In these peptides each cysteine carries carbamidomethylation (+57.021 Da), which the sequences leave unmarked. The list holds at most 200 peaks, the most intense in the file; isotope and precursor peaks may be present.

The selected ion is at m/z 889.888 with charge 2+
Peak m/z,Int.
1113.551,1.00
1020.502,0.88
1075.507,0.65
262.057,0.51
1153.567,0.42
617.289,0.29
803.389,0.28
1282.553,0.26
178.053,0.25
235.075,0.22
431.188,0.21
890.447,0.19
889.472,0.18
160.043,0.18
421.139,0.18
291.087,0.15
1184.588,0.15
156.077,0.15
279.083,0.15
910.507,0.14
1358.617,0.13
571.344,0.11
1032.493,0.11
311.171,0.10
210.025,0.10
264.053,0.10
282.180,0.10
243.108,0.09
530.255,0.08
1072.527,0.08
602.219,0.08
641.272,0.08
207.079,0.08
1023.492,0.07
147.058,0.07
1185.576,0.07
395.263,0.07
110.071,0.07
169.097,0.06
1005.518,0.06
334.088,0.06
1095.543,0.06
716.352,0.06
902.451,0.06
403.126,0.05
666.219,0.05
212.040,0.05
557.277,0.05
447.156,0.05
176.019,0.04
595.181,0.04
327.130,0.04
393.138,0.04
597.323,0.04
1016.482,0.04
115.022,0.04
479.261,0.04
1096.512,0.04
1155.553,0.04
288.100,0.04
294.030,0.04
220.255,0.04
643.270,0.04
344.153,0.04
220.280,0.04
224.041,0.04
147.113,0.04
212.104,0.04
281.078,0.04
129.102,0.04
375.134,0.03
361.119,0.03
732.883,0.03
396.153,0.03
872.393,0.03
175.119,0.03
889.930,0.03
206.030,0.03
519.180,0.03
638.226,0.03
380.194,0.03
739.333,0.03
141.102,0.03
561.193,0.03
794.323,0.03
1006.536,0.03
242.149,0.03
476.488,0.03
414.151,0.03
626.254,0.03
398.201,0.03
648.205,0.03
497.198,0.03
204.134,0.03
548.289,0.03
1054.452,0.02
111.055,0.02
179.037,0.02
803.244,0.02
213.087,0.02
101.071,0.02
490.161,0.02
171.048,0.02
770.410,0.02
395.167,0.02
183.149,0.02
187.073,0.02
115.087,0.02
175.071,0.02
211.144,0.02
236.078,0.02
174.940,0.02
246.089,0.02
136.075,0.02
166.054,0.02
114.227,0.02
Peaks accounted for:
m/z 110.071: immonium H
m/z 156.077: y1
m/z 243.108: y2
m/z 311.171: int PNV
m/z 344.153: y3
m/z 398.201: int PNVS
m/z 431.188: y4
m/z 530.255: y5
m/z 557.277: y11++
m/z 617.289: y6
m/z 638.226: a6
m/z 648.205: b6-H2O
m/z 666.219: b6
m/z 716.352: y7
m/z 803.389: y8
m/z 902.451: y9
m/z 1016.482: y10
m/z 1095.543: y11-H2O
m/z 1096.512: y11-NH3
m/z 1113.551: y11
Best candidate: MSGECTPNVSVSVSTSH - firm, 99%
Theoretical neutral mass: 1777.7611 Da; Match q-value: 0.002; Termini: one end was not made by the enzyme

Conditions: Sample: Mus musculus. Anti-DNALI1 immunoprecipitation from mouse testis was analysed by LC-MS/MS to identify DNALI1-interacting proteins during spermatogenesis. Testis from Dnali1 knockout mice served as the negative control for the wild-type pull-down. The sample: material: testis; genotype: Dnali1 knockout; treatment: anti-DNALI1 immunoprecipitation; extract: anti-DNALI1 immunoprecipitate; method: Orbitrap Fusion HCD DDA. Proteins were proteolysed with trypsin. The software merged each recognised isotope cluster into one peak at charge 1.